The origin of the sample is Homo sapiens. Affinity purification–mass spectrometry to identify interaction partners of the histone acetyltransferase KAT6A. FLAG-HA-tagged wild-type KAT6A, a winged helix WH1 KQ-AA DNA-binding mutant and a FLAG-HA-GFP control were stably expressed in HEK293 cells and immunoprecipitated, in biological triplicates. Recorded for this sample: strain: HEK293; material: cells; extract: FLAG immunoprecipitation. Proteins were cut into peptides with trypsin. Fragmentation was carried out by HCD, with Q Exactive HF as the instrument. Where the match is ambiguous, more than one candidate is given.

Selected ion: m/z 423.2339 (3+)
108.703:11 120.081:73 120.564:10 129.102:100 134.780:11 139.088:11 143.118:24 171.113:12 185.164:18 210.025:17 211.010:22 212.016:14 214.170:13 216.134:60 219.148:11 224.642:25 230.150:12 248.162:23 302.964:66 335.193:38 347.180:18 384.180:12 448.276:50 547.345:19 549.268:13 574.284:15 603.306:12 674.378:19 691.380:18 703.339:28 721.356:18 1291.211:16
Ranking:
#1 ATKDGTFVISKT (90%)
Modified residues: none; Theoretical neutral mass: 1266.6820 Da; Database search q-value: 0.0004; Species: Homo sapiens; Neutral mass: 1266.680 Da; Order taken from the database: A1-T6, K11-T12
Interpreted peaks: 248.162 (y2 +KT); 335.193 (y3 +S); 448.276 (y4 +I); 224.642 (y4++); 547.345 (y5 +V); 574.284 (b6); 721.356 (b7 +F); 230.150 (y2-H2O); 703.339 (b7-H2O); 120.081 (imm F)